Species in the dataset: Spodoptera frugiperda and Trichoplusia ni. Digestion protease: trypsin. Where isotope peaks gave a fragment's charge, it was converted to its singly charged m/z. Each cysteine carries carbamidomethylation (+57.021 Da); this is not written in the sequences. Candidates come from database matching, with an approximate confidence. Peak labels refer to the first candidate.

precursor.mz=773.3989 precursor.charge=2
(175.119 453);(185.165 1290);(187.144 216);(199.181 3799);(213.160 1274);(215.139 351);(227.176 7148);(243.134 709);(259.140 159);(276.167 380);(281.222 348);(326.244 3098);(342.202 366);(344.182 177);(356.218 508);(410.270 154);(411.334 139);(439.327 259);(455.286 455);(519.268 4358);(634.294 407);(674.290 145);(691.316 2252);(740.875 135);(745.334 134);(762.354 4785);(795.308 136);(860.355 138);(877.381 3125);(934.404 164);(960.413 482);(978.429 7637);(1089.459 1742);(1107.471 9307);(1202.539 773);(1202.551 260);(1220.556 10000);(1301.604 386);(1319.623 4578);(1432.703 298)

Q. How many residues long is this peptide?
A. Residues: 14.

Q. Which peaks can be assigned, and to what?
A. 175.119 is y1+, 276.167 is y2+, 519.268 is y4+, 634.294 is y5+, 691.316 is y6+, 762.354 is y7+, 877.381 is y8+, 978.429 is y9+, 1107.471 is y10+, 1220.556 is y11+, 1319.623 is y12+, 1432.703 is y13+, 227.176 is b2+, 326.244 is b3+, 439.327 is b4+, 259.140 is y2-NH3+, 674.290 is y6-NH3+, 745.334 is y7-NH3+, 860.355 is y8-NH3+, 960.413 is y9-H2O+, 1089.459 is y10-H2O+, 1202.539 is y11-H2O+, 1301.604 is y12-H2O+, 199.181 is a2+, 411.334 is a4+, 185.165 is LV-CO internal, 213.160 is LV internal, 215.139 is LE-CO internal, 243.134 is LE internal, 342.202 is VLE internal, 344.182 is LET internal, 455.286 is LVLE internal

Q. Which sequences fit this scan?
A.
* LLVLETDAGDGWTR	secure, 99%

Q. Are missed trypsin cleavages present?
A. It has none.

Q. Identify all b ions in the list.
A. b2, b3 and b4.

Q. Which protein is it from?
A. Formin-binding protein 1-like isoform X1 (LOC118262538, A0A9R0DU01, Spodoptera frugiperda), residues 566 to 579 (not unique: other genes encoding it, 2).

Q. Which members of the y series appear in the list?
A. y1, y2, y4, y5, y6, y7, y8, y9, y10, y11, y12 and y13.